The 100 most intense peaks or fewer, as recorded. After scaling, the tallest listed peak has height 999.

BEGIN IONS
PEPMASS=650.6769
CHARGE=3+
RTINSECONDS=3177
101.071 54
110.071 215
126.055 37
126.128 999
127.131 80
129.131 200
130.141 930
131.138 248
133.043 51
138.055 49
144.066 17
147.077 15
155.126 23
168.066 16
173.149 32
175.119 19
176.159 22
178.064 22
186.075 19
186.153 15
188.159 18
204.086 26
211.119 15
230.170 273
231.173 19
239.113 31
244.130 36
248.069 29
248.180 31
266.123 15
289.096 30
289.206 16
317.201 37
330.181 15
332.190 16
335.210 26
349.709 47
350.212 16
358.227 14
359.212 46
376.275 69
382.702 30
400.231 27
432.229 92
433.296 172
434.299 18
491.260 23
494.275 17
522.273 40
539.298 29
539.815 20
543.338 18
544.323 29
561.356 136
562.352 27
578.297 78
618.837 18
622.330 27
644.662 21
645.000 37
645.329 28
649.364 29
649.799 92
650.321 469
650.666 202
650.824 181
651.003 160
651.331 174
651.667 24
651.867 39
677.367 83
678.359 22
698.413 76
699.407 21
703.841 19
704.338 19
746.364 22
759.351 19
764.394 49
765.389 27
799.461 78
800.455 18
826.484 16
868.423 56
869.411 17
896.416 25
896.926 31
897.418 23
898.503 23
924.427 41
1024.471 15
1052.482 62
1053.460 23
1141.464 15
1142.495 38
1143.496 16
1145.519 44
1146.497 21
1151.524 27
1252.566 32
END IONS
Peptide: (+229.16)-SSSSVSC(+57.02)QVTHQGK(+229.16)
P(correct): 99%
Formula: C74[13C]8H138N22[15N]2O28S; Precursor mass error: +2.4 ppm; Bond coverage: 12 of 13; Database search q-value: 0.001; Protein match: Immmunoglobulin lambda light chain variable region (IGL, A0A0A1E6M0); Location: 212-225; Species: Equus caballus; Neutral mass: 1949.009 Da; Order taken from the database: none
Interpreted peaks: imm. Q at 101.07, imm. H at 110.07, reporter ion at 126.13, reporter ion at 127.13, reporter ion at 129.13, reporter ion at 130.14, reporter ion at 131.14, imm. C(cam) at 133.04, internal TH-CO at 211.12, tag ion at 230.17, tag ion iso1 at 231.17, internal TH at 239.11, internal SC(+57.02) at 248.07, internal HQ at 266.12, internal C(+57.02)Q at 289.10, a1+ at 289.21, b1+ at 317.20, y4++ at 349.71, y4++ iso1 at 350.21, y1+ at 376.28, y5++ at 400.23, y2+ at 433.30, y2+ iso1 at 434.30, b3+ at 491.26, y3-NH3+ at 544.32, y3+ at 561.36, b4+ at 578.30, parent-H2O+++ at 644.66, parent-NH3+++ at 645.00, parent-NH3+++ iso1 at 645.33, b5+ at 677.37, y10-NH3++ at 678.36, y4+ at 698.41, b12++ at 759.35, b6+ at 764.39, y5+ at 799.46, b7+ at 924.43, b8+ at 1052.48

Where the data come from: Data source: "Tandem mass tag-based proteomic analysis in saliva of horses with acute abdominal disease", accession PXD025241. This sample is of Equus caballus origin. Sample details: material: saliva; mixed conditions: acute abdominal disease and healthy horses with pooled internal standard. The peptides come from proteins digested with trypsin. Measurements were performed with Q Exactive Plus as the instrument.